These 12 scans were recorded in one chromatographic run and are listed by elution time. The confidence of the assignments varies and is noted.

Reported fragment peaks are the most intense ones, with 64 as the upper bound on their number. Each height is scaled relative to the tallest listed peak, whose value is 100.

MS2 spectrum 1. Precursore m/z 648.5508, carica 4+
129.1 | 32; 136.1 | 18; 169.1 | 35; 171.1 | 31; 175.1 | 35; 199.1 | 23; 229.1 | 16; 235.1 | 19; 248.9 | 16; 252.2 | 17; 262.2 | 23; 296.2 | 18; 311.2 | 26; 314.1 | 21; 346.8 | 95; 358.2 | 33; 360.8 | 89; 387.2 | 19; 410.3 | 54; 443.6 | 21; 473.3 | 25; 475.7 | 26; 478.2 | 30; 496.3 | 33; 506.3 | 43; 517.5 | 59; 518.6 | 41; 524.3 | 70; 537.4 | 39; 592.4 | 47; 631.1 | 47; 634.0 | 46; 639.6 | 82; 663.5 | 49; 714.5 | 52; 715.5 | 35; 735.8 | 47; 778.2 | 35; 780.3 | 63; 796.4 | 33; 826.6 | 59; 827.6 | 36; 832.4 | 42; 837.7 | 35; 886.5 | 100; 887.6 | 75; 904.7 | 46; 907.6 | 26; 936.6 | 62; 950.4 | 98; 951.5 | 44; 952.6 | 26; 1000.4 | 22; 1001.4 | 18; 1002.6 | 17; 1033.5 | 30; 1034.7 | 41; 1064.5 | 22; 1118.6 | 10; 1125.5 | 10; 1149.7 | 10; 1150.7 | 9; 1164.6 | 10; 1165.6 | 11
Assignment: PTTSHPVVVDMPEHNPGQMGGTM[Oxidation]R (confidence 0.90); or PTTSHPVVVDMPEHNPGQM[Oxidation]GGTMR (confidence 0.10)
The fragments leave the site open.
Modified residues: oxidation on M23 | Error: +0.6 ppm | Protein match: CTP synthase 1 (CTPS1, P17812)
Fragment annotation (best match): 171.1 -> a2; 175.1 -> y1; 199.1 -> b2; 311.2 -> b6++; 360.8 -> b7++; 387.2 -> b4; 410.3 -> b8++; 475.7 -> y9++; 517.5 -> b10++; 524.3 -> b5; 537.4 -> y5; 714.5 -> y13++; 735.8 -> y20+++; 780.3 -> y14++; 796.4 -> y7; 832.4 -> y23+++; 837.7 -> y15++; 936.6 -> y17++; 950.4 -> y9; 951.5 -> y9 iso1; 1033.5 -> b10; 1034.7 -> y19++; 1064.5 -> y10; 1164.6 -> b11

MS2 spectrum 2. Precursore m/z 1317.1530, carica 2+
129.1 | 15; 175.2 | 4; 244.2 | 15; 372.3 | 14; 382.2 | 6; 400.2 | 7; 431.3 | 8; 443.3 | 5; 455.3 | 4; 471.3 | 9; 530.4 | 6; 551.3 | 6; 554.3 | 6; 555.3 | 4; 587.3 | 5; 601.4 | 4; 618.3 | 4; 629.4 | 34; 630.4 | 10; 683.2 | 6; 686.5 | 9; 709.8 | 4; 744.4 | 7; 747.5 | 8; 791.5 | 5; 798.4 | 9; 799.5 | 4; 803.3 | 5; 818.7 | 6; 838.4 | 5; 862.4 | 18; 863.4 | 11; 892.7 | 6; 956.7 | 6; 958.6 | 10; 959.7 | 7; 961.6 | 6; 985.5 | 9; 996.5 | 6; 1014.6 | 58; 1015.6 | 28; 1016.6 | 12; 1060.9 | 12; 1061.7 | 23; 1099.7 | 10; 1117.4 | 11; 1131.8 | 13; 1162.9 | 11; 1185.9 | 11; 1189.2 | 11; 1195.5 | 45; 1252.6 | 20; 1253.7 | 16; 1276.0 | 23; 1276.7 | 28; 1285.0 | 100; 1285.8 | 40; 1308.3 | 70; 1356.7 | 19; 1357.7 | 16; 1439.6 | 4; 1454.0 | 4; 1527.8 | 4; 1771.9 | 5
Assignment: AAKEAM[Oxidation]EDGEIDGNKVTLDWAKPK isolated at M+1 (confidence 0.95); or AAKEAM[Oxidation]EDGEIDGN[Deamidated]KVTLDWAKPK (confidence 0.05)
The extra dalton could be deamidation or an isotope peak.
Modified residues: oxidation on M6 | Protein match: Nucleolin (NCL, P19338)
Fragment annotation (best match): 129.1 -> y1-H2O; 244.2 -> y2; 372.3 -> y3 or a4; 382.2 -> b4-H2O; 400.2 -> b4; 471.3 -> b5; 601.4 -> b6-NH3; 618.3 -> b6; 629.4 -> y5; 630.4 -> y5 iso1; 744.4 -> y6; 747.5 -> b7; 862.4 -> b8; 863.4 -> b8 iso1; 958.6 -> y8; 959.7 -> y8 iso1; 1117.4 -> y20++; 1185.9 -> y10; 1195.5 -> b22++; 1276.7 -> b12; 1356.7 -> y12; 1357.7 -> y12 iso1; 1454.0 -> y13-H2O

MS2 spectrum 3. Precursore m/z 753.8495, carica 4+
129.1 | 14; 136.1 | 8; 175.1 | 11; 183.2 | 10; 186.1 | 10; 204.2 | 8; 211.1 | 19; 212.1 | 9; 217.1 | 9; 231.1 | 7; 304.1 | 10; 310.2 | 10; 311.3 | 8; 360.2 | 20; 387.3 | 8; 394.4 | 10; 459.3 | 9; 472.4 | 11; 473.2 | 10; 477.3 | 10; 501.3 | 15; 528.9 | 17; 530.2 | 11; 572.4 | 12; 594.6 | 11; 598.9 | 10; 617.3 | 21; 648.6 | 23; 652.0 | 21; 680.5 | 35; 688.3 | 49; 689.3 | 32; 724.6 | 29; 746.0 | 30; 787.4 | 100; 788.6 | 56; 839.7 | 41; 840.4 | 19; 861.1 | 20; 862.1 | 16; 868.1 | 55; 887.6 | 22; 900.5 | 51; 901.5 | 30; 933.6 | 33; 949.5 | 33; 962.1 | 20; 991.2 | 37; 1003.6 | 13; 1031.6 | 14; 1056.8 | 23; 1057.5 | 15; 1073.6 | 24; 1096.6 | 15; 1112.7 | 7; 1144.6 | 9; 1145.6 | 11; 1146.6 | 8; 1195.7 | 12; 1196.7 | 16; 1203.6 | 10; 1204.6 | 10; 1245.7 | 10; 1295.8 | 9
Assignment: RTDEDAVLMDGMTESDTASVNENGLGKR isolated at M+1 (confidence 0.99)
Modified residues: none | Protein match: Isoform 2 of RNA-binding protein FXR1 (FXR1, P51114-2)
Fragment annotation: 129.1 -> a1; 175.1 -> y1; 360.2 -> y3; 387.3 -> y7++; 394.4 -> b7++; 617.3 -> b5; 688.3 -> b6; 724.6 -> y14++; 787.4 -> b7; 788.6 -> b7 iso1; 839.7 -> y16++; 887.6 -> y8; 900.5 -> b8; 901.5 -> b8 iso1; 933.6 -> y18++; 991.2 -> y19++; 1031.6 -> b9; 1056.8 -> y20++; 1073.6 -> y10; 1144.6 -> y11; 1203.6 -> b11; 1245.7 -> y12

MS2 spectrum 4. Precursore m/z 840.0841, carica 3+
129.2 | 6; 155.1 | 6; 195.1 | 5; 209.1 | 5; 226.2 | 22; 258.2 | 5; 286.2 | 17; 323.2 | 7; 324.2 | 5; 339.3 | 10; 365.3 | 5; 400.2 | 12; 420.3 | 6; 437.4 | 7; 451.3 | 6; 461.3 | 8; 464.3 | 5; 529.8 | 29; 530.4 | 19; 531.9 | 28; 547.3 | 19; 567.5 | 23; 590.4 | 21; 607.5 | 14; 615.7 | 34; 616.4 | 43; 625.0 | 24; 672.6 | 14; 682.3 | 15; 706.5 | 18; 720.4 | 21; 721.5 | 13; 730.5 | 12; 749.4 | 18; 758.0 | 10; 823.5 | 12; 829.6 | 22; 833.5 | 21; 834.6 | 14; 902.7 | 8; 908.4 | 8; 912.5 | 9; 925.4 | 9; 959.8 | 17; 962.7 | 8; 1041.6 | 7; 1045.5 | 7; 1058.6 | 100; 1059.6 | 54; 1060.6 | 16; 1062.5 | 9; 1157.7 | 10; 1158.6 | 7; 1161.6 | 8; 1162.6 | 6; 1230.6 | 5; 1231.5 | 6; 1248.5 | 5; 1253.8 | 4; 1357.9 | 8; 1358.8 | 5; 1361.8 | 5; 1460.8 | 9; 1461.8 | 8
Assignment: RENFC[Trioxidation]NIHVSLVPQLSATGEQK (confidence 0.85)
Modified residues: trioxidation on C5 | Error: +0.9 ppm | Protein match: CTP synthase 2 (CTPS2, Q9NRF8)
Fragment annotation: 286.2 -> b2; 400.2 -> b3; 461.3 -> y4; 529.8 -> y10++; 531.9 -> b8++; 547.3 -> b4; 615.7 -> b10-H2O++; 625.0 -> b10++; 672.6 -> b11-H2O++; 720.4 -> y7; 833.5 -> y8; 834.6 -> y8 iso1; 908.4 -> b7-NH3; 925.4 -> b7; 1041.6 -> y10-NH3; 1045.5 -> b8-NH3; 1058.6 -> y10; 1059.6 -> y10 iso1; 1062.5 -> b8; 1157.7 -> y11; 1158.6 -> y11 iso1; 1161.6 -> b9; 1162.6 -> b9 iso1; 1230.6 -> b10-H2O; 1231.5 -> b10-NH3; 1248.5 -> b10; 1253.8 -> y12-NH3; 1357.9 -> y13; 1358.8 -> y13 iso1; 1361.8 -> b11; 1460.8 -> b12; 1461.8 -> b12 iso1

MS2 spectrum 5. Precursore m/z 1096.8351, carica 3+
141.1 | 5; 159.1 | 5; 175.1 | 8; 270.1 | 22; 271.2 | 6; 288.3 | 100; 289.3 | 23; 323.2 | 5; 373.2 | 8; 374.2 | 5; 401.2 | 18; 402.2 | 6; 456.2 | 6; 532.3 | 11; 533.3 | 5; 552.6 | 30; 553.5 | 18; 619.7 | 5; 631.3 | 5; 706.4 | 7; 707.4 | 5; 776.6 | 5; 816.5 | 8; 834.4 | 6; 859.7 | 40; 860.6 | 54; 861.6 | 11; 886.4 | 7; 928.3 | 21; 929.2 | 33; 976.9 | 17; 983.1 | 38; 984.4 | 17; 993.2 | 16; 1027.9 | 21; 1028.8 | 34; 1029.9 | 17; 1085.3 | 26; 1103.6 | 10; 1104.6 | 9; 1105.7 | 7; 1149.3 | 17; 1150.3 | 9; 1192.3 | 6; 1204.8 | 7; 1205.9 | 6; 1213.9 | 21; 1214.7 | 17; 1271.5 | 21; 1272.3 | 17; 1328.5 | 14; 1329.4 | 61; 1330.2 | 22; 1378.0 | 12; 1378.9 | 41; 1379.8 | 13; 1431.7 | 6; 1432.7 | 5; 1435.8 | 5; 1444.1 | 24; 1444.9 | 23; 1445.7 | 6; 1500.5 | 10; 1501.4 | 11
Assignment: ASEIMVDDEELAQHPATTEDIRVCCQDIR isolated at M+1 (confidence 0.75); or ASEIMVDDEELAQ[Deamidated]HPATTEDIRVCCQDIR (confidence 0.10)
The extra dalton could be deamidation or an isotope peak.
Protein match: pre-rRNA 2'-O-ribose RNA methyltransferase FTSJ3 (FTSJ3, Q8IY81)
Fragment annotation (best match): 141.1 -> b2-H2O; 159.1 -> b2; 175.1 -> y1; 270.1 -> b3-H2O or y2-H2O; 288.3 -> y2; 373.2 -> a4; 401.2 -> b4; 402.2 -> b4 iso1; 532.3 -> b5; 533.3 -> b5 iso1; 619.7 -> y16+++; 631.3 -> b6; 860.6 -> y15++; 929.2 -> y16++; 993.2 -> y17++; 1028.8 -> y18++; 1085.3 -> y19++; 1213.9 -> y21++; 1271.5 -> y22++; 1329.4 -> y23++; 1378.9 -> y24++; 1431.7 -> b13; 1444.1 -> y25++; 1500.5 -> b27++ or y26++

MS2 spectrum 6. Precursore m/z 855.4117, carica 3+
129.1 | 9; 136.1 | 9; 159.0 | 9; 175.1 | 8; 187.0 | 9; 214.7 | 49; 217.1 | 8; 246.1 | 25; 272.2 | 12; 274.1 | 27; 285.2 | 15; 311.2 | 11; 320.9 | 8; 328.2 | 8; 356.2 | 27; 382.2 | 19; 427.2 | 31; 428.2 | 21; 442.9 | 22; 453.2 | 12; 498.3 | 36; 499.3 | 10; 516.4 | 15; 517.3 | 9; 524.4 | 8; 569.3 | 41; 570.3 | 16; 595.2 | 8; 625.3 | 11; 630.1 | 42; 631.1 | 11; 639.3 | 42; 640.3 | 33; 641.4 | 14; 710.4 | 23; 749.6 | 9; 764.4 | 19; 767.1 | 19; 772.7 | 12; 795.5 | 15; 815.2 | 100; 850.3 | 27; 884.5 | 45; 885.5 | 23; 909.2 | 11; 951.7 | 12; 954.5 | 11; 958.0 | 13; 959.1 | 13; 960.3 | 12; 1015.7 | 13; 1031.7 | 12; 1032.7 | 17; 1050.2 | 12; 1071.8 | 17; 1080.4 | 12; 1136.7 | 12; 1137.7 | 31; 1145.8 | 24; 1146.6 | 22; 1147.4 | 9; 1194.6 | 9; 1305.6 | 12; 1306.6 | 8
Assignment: SWMEDSLNRADNIFPFPDRPR isolated at M+1 (confidence 0.99)
Modified residues: none | Protein match: Cytoplasmic polyadenylation element-binding protein 4 (CPEB4, Q17RY0)
Fragment annotation: 159.0 -> immonium W; 175.1 -> y1; 214.7 -> y3++; 246.1 -> a2; 272.2 -> y2; 274.1 -> b2; 320.9 -> y5++; 442.9 -> y7++; 630.1 -> y10++; 639.3 -> y16+++; 710.4 -> b12++; 767.1 -> b13++; 884.5 -> y7; 885.5 -> y7 iso1; 958.0 -> y16++; 1015.7 -> y17++; 1031.7 -> y8; 1080.4 -> y18++; 1137.7 -> b19-H2O++; 1145.8 -> y19++; 1305.6 -> b11; 1306.6 -> b11 iso1

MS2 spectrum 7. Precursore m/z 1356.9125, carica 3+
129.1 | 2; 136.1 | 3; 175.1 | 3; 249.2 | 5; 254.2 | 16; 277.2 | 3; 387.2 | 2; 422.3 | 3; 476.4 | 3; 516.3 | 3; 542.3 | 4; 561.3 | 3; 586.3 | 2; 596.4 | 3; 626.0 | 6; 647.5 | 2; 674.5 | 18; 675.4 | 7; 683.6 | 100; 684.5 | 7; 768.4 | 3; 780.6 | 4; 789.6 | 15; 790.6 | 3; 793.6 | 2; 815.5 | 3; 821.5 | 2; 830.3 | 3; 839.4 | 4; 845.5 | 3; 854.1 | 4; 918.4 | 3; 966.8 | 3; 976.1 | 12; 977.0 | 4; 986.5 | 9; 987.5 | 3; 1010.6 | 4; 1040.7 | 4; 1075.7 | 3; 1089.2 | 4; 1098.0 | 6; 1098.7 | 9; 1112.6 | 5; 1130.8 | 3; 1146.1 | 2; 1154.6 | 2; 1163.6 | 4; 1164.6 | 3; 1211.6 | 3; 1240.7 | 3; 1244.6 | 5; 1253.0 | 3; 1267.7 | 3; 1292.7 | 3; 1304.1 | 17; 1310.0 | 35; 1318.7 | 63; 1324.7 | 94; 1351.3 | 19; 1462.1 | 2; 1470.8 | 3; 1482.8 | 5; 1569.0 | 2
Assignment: RPWRPEEAVEDPDEEDEDNTS[Phospho]EAENGFSLEEVLR (confidence 0.75); or RPWRPEEAVEDPDEEDEDNT[Phospho]SEAENGFSLEEVLR (confidence 0.15)
The fragments leave the site open.
Protein match: CCAAT/enhancer-binding protein zeta (CEBPZ, Q03701)
Fragment annotation (best match): 129.1 -> a1; 175.1 -> y1; 254.2 -> b2; 387.2 -> y3; 422.3 -> b3-H2O; 476.4 -> b7++; 516.3 -> y4; 561.3 -> b9++; 596.4 -> b4; 626.0 -> b10++; 674.5 -> b11-H2O++; 683.6 -> b11++; 789.6 -> b13++; 830.3 -> y14++; 845.5 -> y7; 918.4 -> b15++; 976.1 -> b16++; 986.5 -> y17-H2O++; 1040.7 -> b17++; 1098.0 -> b18++; 1163.6 -> y10; 1164.6 -> y10 iso1; 1292.7 -> y11; 1304.1 -> y22++; 1324.7 -> parent-H3PO4+++; 1351.3 -> parent-H2O+++

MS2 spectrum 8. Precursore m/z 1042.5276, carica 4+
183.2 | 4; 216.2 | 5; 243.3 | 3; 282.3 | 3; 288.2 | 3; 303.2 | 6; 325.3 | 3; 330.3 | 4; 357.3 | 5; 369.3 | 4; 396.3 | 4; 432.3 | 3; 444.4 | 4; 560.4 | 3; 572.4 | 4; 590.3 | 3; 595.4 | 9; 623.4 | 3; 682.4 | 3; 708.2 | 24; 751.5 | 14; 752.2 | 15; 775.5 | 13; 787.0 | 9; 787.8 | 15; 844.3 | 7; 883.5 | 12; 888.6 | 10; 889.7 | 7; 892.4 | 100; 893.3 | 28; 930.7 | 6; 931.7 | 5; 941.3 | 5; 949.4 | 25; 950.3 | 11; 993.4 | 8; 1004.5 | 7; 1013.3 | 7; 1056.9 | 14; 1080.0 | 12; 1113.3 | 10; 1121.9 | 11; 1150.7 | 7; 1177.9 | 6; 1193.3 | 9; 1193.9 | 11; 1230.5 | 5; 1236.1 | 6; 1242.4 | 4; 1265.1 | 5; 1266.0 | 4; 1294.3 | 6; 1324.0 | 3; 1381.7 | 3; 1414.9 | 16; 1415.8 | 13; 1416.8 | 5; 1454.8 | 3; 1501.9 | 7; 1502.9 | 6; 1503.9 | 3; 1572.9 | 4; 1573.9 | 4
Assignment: ADTSSQGALVFLSKDYEIESQNPLASPTNTLLGSAKEQR isolated at M+1 (confidence 0.30); or ADTSSQGALVFLSKDYEIESQN[Deamidated]PLASPTNTLLGSAKEQR (confidence 0.30); or ADTSSQGALVFLSKDYEIESQNPLASPTN[Deamidated]TLLGSAKEQR (confidence 0.15); or ADTSSQGALVFLSKDYEIESQ[Deamidated]NPLASPTNTLLGSAKEQR (confidence 0.10)
Protein match: FMR1-interacting protein NUFIP2 (NUFIP2, Q7Z417)
Fragment annotation (best match): 288.2 -> b3; 303.2 -> y2; 357.3 -> b4-H2O; 432.3 -> y3; 560.4 -> y4; 572.4 -> b6-H2O; 590.3 -> b6; 708.2 -> y13++; 751.5 -> y14++; 775.5 -> y7; 787.0 -> y15++; 888.6 -> y8; 889.7 -> y8 iso1; 892.4 -> y17++; 930.7 -> b10; 931.7 -> b10 iso1; 949.4 -> y18++; 1013.3 -> y19++; 1056.9 -> y20++; 1080.0 -> y29+++; 1177.9 -> y22++; 1242.4 -> y23++; 1414.9 -> y13; 1415.8 -> y13 iso1; 1501.9 -> y14; 1572.9 -> y15; 1573.9 -> y15 iso1

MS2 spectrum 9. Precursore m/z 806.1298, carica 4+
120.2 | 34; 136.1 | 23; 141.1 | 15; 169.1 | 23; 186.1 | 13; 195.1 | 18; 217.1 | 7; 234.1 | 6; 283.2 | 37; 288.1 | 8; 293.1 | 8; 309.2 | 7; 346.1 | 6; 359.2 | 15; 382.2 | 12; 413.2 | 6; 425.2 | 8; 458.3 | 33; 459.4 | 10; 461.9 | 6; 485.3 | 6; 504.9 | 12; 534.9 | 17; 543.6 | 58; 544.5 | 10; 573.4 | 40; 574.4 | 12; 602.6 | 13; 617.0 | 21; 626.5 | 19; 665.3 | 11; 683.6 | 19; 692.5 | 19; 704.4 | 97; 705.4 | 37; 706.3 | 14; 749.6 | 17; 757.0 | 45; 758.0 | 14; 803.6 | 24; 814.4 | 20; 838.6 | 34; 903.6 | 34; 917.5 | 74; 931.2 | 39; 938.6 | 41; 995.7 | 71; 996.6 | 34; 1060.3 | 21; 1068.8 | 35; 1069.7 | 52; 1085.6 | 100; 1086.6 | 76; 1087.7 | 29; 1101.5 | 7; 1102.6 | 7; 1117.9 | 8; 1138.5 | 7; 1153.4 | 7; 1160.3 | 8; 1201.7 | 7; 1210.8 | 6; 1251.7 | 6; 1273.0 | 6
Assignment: GHNC[Glutathione]PKPVLNFYEANFPANVMDVIAR (confidence 0.85)
Modified residues: glutathionylation on C4 | Error: +0.3 ppm | Protein match: Probable ATP-dependent RNA helicase DDX5 (DDX5, P17844)
Fragment annotation: 120.2 -> immonium F; 136.1 -> immonium Y; 195.1 -> b2; 309.2 -> b3; 359.2 -> y3; 458.3 -> y4; 459.4 -> y4 iso1; 543.6 -> y10++; 573.4 -> y5; 574.4 -> y5 iso1; 602.6 -> b13+++; 617.0 -> y11++; 626.5 -> b9++; 683.6 -> b10++; 704.4 -> y6; 705.4 -> y6 iso1; 757.0 -> b11++; 803.6 -> y7; 814.4 -> b5; 838.6 -> b12++; 917.5 -> y8; 938.6 -> b14++; 995.7 -> b15++; 1068.8 -> b16++; 1085.6 -> y10; 1086.6 -> y10 iso1; 1138.5 -> b8; 1153.4 -> b18++; 1251.7 -> b9

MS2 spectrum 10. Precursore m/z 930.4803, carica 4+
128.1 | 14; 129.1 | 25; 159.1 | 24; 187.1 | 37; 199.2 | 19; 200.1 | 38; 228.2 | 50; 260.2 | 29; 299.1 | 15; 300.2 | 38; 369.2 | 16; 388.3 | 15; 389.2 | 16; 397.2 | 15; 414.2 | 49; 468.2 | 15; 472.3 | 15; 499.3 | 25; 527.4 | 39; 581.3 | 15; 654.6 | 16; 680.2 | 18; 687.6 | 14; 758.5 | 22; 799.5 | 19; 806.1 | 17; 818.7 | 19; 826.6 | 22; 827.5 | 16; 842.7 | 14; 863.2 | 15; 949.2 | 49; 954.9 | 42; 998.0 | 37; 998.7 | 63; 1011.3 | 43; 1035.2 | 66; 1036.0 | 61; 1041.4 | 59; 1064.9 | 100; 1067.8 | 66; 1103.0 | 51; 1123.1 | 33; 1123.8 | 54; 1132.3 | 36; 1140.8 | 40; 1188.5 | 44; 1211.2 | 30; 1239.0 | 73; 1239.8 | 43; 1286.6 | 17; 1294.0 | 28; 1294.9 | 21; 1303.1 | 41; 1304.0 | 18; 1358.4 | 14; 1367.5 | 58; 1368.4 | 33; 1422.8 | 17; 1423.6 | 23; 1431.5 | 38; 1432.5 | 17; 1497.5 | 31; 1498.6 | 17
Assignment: DALNLAQMQEQTLQLEQQSKLKEYEAAVEQLK isolated at M+1 (confidence 0.30); or DALNLAQMQEQTLQLEQ[Deamidated]QSKLKEYEAAVEQLK (confidence 0.20); or DALNLAQMQEQTLQLEQQ[Deamidated]SKLKEYEAAVEQLK (confidence 0.15); or DALNLAQMQEQTLQ[Deamidated]LEQQSKLKEYEAAVEQLK (confidence 0.15)
Protein match: ATPase family AAA domain-containing protein 3A (ATAD3A, Q9NVI7)
Fragment annotation (best match): 129.1 -> y1-H2O; 159.1 -> a2; 187.1 -> b2; 260.2 -> y2; 300.2 -> b3; 388.3 -> y3; 397.2 -> b4-NH3; 414.2 -> b4; 499.3 -> y4-H2O or a5; 527.4 -> b5; 581.3 -> b6-NH3; 654.6 -> y11++; 687.6 -> y6; 758.5 -> y7; 818.7 -> y14++; 826.6 -> y21+++; 954.9 -> y24+++; 1011.3 -> y17++ or b26+++; 1064.9 -> y27+++; 1067.8 -> y18++; 1188.5 -> y20++; 1239.0 -> y21++; 1303.1 -> y22++; 1358.4 -> y23-H2O++; 1367.5 -> y23++; 1431.5 -> y24++

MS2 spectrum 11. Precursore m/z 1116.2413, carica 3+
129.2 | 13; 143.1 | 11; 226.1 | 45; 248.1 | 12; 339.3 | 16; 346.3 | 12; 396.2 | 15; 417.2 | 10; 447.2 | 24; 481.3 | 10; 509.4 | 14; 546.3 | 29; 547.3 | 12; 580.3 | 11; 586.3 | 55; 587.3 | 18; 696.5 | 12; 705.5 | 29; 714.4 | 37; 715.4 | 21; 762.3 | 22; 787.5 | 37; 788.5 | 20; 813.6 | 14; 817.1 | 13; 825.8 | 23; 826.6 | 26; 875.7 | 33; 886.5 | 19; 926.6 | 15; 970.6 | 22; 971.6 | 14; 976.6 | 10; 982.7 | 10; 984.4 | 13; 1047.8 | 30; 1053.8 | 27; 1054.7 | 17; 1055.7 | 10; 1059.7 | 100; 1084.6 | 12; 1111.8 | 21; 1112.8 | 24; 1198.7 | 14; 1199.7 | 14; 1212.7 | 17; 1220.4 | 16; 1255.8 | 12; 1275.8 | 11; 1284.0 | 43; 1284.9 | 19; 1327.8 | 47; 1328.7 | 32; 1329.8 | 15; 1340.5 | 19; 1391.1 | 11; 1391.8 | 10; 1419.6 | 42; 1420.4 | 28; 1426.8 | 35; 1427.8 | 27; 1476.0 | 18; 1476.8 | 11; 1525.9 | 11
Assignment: GLPQLGTLGAGNHYAEIQ[Deamidated]VVDEIFNEYAAKK (confidence 0.45); or GLPQLGTLGAGN[Deamidated]HYAEIQVVDEIFNEYAAKK (confidence 0.35); or GLPQLGTLGAGNHYAEIQVVDEIFN[Deamidated]EYAAKK (confidence 0.05); or GLPQLGTLGAGNHYAEIQVVDEIFNEYAAKK isolated at M+1 (confidence 0.05)
Protein match: RNA-splicing ligase RtcB homolog (RTCB, Q9Y3I0)
Fragment annotation (best match): 129.2 -> y1-H2O; 143.1 -> a2; 346.3 -> y3; 396.2 -> b4; 417.2 -> y4; 481.3 -> a5; 509.4 -> b5; 580.3 -> y5; 875.7 -> y15-H2O++; 970.6 -> y8; 971.6 -> y8 iso1; 1198.7 -> b13-H2O; 1199.7 -> b13-NH3; 1212.7 -> y10; 1220.4 -> y21++; 1255.8 -> y22++; 1284.0 -> y23++; 1327.8 -> y11; 1328.7 -> y11 iso1; 1340.5 -> y24++; 1391.1 -> y25++; 1419.6 -> y26++; 1426.8 -> y12; 1427.8 -> y12 iso1; 1525.9 -> y13

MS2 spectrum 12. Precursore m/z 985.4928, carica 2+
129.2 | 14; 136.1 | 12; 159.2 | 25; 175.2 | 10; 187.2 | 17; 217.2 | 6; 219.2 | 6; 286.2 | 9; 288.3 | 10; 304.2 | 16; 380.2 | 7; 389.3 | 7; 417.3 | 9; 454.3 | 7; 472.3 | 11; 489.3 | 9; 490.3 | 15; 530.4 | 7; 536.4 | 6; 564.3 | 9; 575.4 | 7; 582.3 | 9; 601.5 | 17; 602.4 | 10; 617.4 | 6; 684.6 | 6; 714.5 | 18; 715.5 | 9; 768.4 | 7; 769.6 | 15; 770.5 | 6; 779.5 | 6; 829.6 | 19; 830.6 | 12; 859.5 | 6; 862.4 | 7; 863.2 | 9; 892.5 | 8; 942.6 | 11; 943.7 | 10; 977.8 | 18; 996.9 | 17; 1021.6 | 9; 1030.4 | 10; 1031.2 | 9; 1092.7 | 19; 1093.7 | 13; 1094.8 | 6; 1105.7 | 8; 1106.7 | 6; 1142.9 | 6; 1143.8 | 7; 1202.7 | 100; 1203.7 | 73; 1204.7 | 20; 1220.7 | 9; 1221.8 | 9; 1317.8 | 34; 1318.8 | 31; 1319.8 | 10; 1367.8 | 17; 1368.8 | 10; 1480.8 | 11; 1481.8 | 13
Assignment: not identified

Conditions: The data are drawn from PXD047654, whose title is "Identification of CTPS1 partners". Sample: Homo sapiens. The study asks which proteins associate with the CTP synthetase CTPS1. GFP-tagged CTPS1 or GFP alone was stably expressed in CTPS1-knockout HEK293T cells and pulled down with anti-GFP beads for interactor identification by LC-MS/MS, with four independent samples per bait. The enzyme used for digestion was trypsin. Spectra from Orbitrap Fusion, fragmentation method HCD. MS2 resolution: low (0.5 m/z tolerance).